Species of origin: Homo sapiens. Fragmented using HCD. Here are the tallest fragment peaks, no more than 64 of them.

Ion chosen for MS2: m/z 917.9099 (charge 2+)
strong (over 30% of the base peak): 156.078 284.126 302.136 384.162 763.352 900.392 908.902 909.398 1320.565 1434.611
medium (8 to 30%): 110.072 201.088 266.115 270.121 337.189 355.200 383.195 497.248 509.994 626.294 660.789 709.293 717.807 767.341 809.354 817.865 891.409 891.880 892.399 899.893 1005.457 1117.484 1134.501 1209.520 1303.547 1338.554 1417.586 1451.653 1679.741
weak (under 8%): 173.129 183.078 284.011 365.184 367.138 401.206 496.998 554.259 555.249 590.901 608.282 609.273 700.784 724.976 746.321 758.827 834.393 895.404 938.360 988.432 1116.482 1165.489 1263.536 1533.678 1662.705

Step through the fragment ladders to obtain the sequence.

The 2+ precursor ion, m/z 917.9099, has neutral mass 1833.805 Da.

y series, C-terminal residue first, counted from water plus a proton (19.018):
y1 156.078: +137.060 = H
y2 270.121: +114.043 = N
y3 384.162: +114.041 = N
y4 497.248: +113.086 = L/I
y5 626.294: +129.046 = E
y6 763.352: +137.058 = H
y7 834.393: +71.041 = A
y8 891.409: +57.016 = G
y9 1005.457: +114.048 = N
y10 1134.501: +129.044 = E
y11 1263.536: +129.035 = E
y12 1320.565: +57.029 = G
y13 1434.611: +114.046 = N
y14 1533.678: +99.067 = V
Gap from the last y ion to MH+: 301.13 = a stretch of undetermined residues

b series | from N-terminus | start H+ (1.007):
b2 201.088: +200.081 = a gap (could be A + E, in either order)
b3 302.136: +101.048 = T
b4 401.206: +99.070 = V
b(n) 1209.520: +808.314 = a stretch of undetermined residues
b(n) 1338.554: +129.034 = E
b(n) 1451.653: +113.099 = L/I
b(n) 1679.741: +228.088 = a gap (could be M + P, or N + N, in either order)
The gap from the last b ion to the whole peptide (MH+, less water) is 137.06, which corresponds to H

Together the steps give <200.081>TVNGEENGAHELNNH, with each open stretch written as its mass. L is written for L/I.

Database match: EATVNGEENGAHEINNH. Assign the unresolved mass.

- EA: calculated 200.080, observed 200.081
Whole peptide: calculated 1833.788 Da, measured 1833.805.

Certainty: near certain, 99%
Ion assignments:
909.398 prec-NH3++
908.902 prec-H2O++
1434.611 y13
156.078 y1
284.126 b3-H2O
1320.565 y12
763.352 y6
384.162 y3
302.136 b3
383.195 b4-H2O
717.807 y13++
891.409 y8
497.248 y4
1005.457 y9
1134.501 y10
626.294 y5
817.865 y15++
767.341 y14++
270.121 y2
110.072 imm H
1417.586 y13-NH3
1303.547 y12-NH3
201.088 b2
809.354 y15-NH3++
709.293 y13-NH3++
1679.741 b16
1117.484 y10-NH3
1338.554 b13
1451.653 b14
1209.520 b12
660.789 y12++
1263.536 y11
367.138 y3-NH3
401.206 b4
988.432 y9-NH3
554.259 b6-H2O
834.393 y7
608.282 y5-H2O
1662.705 b16-NH3
1116.482 y10-H2O
758.827 y14-NH3++
746.321 y6-NH3
1533.678 y14
183.078 b2-H2O
609.273 y5-NH3
555.249 b6-NH3